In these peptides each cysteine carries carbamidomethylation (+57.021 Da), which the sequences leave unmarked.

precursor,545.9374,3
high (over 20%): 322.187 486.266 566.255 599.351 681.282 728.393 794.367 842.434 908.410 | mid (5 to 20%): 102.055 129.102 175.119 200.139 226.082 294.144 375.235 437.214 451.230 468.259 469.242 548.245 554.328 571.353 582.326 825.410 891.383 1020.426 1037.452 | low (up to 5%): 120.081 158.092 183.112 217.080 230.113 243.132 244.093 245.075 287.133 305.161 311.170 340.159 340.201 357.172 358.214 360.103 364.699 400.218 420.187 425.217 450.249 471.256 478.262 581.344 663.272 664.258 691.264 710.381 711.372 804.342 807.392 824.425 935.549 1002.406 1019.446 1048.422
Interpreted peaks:
175.119,y1 +R
322.187,y2 +F
437.214,y3 +D
566.255,y4 +E
681.282,y5 +D
794.367,y6 +I
908.410,y7 +N
1037.452,y8 +E
200.139,b2 +KA
486.266,b5 +GTQ
599.351,b6 +I
728.393,b7 +E
364.699,b7++
842.434,b8 +N
478.262,b9++ +I
158.092,y1-NH3
305.161,y2-NH3
420.187,y3-NH3
548.245,y4-H2O
663.272,y5-H2O
664.258,y5-NH3
891.383,y7-NH3
1019.446,y8-H2O
1020.426,y8-NH3
183.112,b2-NH3
120.081,b3-H2O++
340.201,b4-H2O
468.259,b5-H2O
469.242,b5-NH3
581.344,b6-H2O
582.326,b6-NH3
710.381,b7-H2O
711.372,b7-NH3
824.425,b8-H2O
825.410,b8-NH3
571.353,a6
217.080,int(DE-CO)
226.082,int(EN-H2O)
230.113,int(TQ)
243.132,int(IE)
244.093,int(EN)
245.075,int(DE)
287.133,int(GTQ)
360.103,int(DED)
400.218,int(GTQI)
102.055,imm E
Candidate sequences:
1. KAGTQIENIDEDFR - near certain, 99%
Calculated monoisotopic mass: 1634.7900 Da | Error: +0.2 ppm | Share of listed intensity explained: 89% | Cleavages seen: 10 of 13 | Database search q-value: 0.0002

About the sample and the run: Proteolysis: trypsin. Data acquired on Orbitrap Fusion Lumos.